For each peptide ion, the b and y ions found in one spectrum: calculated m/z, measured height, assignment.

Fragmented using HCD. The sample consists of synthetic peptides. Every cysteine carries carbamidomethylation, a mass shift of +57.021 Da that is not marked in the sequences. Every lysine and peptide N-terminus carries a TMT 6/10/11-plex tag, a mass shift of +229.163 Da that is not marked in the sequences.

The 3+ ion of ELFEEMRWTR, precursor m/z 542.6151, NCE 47
175.119; 63% (y1)
276.167; 15% (y2)
309.677; 3% (y4(2+))
359.213; 100% (b1)
375.197; 31% (y5(2+))
439.719; 5% (y6(2+))
462.246; 28% (y3)
472.297; 78% (b2)
577.774; 4% (y8(2+))
582.800; 3% (b7(2+))
619.365; 35% (b3)
634.316; 6% (y9(2+))
748.408; 18% (b4)
877.450; 9% (b5)
1007.473; 2% (y7)
1008.491; 2% (b6)

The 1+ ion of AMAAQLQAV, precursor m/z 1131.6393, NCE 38
118.086; 2% (y1)
301.207; 57% (b1)
432.248; 80% (b2)
503.285; 91% (b3)
574.322; 84% (b4)
702.381; 100% (b5)
815.465; 28% (b6)
943.523; 13% (b7)
1014.560; 2% (b8)

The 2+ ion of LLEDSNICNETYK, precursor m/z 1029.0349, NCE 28
343.254; 43% (b1)
376.276; 51% (y1)
456.338; 33% (b2)
539.339; 25% (y2)
585.381; 34% (b3)
640.387; 33% (y3)
700.408; 100% (b4)
769.429; 12% (y4)
787.440; 12% (b5)
883.472; 18% (y5)
901.483; 26% (b6)
1014.567; 33% (b7)
1043.503; 30% (y6)
1156.587; 12% (y7)
1174.598; 6% (b8)
1270.630; 10% (y8)
1357.662; 53% (y9)
1417.683; 15% (b10)
1472.689; 17% (y10)
1601.731; 9% (y11)
1681.794; 6% (b12)
1714.816; 8% (y12)

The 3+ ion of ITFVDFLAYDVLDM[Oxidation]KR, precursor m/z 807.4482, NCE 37
175.119; 16% (y1)
266.692; 10% (y2(2+))
340.210; 26% (y3(2+))
343.254; 39% (b1)
444.302; 23% (b2)
503.799; 26% (y6(2+))
591.370; 26% (b3)
678.363; 3% (y9(2+))
679.412; 3% (y3)
690.439; 19% (b4)
805.466; 100% (b5)
808.439; 6% (y11(2+))
865.953; 3% (y12(2+))
907.523; 3% (y5)
952.534; 55% (b6)
1039.545; 6% (y15(2+))
1065.618; 26% (b7)
1121.619; 3% (y7)
1136.655; 26% (b8)
1284.682; 3% (y8)
1299.719; 6% (b9)
1355.719; 3% (y9)
1414.746; 19% (b10)
1513.814; 3% (b11)
1741.925; 6% (b13)

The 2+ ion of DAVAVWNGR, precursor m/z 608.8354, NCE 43
175.119; 98% (y1)
232.140; 16% (y2)
345.197; 37% (b1)
346.183; 11% (y3)
401.222; 4% (y7(2+))
416.234; 61% (b2)
515.303; 55% (b3)
532.263; 10% (y4)
586.340; 100% (b4)
631.331; 7% (y5)
685.408; 38% (b5)
702.368; 12% (y6)
801.437; 7% (y7)
871.488; 4% (b6)
872.474; 27% (y8)
1042.552; 6% (b8)

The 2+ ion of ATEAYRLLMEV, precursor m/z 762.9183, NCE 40
118.086; 5% (y1)
247.129; 5% (y2)
301.207; 46% (b1)
402.255; 14% (b2)
461.253; 52% (b6(2+))
517.795; 10% (b7(2+))
531.298; 52% (b3)
574.337; 26% (b8(2+))
602.335; 100% (b4)
639.858; 19% (b9(2+))
704.379; 27% (b10(2+))
760.439; 5% (y6)
765.398; 32% (b5)
923.502; 9% (y7)
994.539; 29% (y8)
1123.582; 12% (y9)
1224.629; 22% (y10)